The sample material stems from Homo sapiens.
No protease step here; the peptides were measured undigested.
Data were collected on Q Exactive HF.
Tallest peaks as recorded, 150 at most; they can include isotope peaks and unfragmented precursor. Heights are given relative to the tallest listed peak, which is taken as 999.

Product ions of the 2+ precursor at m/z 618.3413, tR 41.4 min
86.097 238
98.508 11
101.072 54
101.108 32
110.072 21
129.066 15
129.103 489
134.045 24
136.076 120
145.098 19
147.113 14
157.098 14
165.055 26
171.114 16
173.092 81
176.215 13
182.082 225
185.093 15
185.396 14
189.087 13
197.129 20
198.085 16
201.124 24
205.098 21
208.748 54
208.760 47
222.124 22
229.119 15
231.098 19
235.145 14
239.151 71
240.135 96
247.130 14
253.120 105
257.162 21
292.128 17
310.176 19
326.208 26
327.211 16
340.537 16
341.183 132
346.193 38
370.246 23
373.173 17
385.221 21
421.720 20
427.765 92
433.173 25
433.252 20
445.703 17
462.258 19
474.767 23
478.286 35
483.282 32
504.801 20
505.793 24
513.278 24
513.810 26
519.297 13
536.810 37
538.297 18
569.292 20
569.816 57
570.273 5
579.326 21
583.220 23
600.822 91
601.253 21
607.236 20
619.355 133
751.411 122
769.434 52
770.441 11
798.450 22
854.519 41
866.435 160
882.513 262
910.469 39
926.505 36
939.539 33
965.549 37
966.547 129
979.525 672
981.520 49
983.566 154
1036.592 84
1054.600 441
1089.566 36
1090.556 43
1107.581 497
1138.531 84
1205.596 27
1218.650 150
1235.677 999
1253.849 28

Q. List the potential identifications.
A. KQIDRQLTAY 0.99

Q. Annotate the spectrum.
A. 86.097 imm L/I, 101.072 imm Q, 101.108 a1, 136.076 imm Y, 145.098 TA-CO internal, 173.092 TA internal, 182.082 y1, 201.124 ID-CO internal, 229.119 ID internal, 239.151 b2-H2O, 240.135 b2-NH3, 253.120 y2, 257.162 b2, 370.246 b3, 385.221 b6++, 433.252 b7-NH3++, 483.282 b8-H2O++, 513.278 QIDR internal, 519.297 b9-NH3++, 751.411 y6, 769.434 b6, 770.441 b6 M+1, 854.519 a7, 866.435 y7, 882.513 b7, 965.549 b8-H2O, 966.547 b8-NH3, 979.525 y8, 983.566 b8, 1036.592 b9-H2O, 1054.600 b9, 1089.566 y9-H2O, 1090.556 y9-NH3, 1107.581 y9, 1235.677 precursor

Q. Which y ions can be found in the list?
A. y1, y2, y6, y7, y8 and y9.

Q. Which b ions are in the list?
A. b2, b3, b6, b7, b8 and b9.

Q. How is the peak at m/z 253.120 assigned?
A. m/z 253.120 = y2; the last 2 residues (AY), charge 1+.

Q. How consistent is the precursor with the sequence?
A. The error is +0.9 ppm relative to the theoretical m/z of 618.3408.